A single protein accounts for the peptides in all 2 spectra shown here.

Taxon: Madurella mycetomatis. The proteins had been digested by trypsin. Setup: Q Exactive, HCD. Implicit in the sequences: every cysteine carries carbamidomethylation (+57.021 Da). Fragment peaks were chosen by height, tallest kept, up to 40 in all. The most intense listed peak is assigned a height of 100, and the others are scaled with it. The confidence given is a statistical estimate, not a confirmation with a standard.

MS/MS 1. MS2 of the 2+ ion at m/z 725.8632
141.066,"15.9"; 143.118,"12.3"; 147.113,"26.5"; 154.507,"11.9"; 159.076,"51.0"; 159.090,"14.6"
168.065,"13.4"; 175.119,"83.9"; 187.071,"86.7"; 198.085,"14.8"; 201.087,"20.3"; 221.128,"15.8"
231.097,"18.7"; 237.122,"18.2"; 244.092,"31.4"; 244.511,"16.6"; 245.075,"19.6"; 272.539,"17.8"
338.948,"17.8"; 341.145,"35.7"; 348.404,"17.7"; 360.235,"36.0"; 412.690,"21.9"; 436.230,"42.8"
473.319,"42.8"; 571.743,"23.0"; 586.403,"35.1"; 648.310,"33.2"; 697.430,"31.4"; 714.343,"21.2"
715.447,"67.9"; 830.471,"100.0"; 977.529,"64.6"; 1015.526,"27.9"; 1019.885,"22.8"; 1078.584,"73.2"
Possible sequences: {"GEGETFDELIGKR": "99%"}
Peak assignments: 175.119 is y1; 360.235 is y3; 473.319 is y4; 586.403 is y5; 715.447 is y6; 830.471 is y7; 977.529 is y8; 1078.584 is y9; 187.071 is b2; 244.092 is b3; 697.430 is y6-H2O; 159.076 is a2; 231.097 is int ET; 245.075 is int DE

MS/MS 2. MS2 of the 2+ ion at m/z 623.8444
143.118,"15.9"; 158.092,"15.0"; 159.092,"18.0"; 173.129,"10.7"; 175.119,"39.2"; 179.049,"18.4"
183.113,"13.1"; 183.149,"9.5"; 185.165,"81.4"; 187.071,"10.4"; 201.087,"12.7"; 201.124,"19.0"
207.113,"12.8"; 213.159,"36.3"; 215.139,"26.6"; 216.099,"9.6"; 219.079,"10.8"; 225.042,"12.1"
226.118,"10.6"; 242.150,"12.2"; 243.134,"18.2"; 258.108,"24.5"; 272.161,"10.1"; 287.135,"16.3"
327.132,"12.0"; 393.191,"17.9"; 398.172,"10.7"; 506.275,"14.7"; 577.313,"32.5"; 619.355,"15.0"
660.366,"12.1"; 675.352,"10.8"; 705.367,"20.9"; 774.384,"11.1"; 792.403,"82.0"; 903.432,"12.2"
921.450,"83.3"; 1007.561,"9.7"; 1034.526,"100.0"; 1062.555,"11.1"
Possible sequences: {"VIIESQALSMR": "99%"}
Peak assignments: 175.119 is y1; 393.191 is y3; 506.275 is y4; 577.313 is y5; 705.367 is y6; 792.403 is y7; 921.450 is y8; 1034.526 is y9; 213.159 is b2; 158.092 is y1-NH3; 774.384 is y7-H2O; 903.432 is y8-H2O; 185.165 is a2; 173.129 is int LS-CO; 183.113 is int LS-H2O; 201.124 is int LS; 215.139 is int IE-CO; 216.099 is int SQ; 219.079 is int SM; 243.134 is int IE; 272.161 is int ALS; 287.135 is int SQA

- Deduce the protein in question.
  xylulokinase (MMYC01_202587, A0A175W557).

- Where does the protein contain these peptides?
  VIIESQALSMR (434-444), GEGETFDELIGKR (516-528).

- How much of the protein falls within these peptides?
  2% (24 of 1073 residues).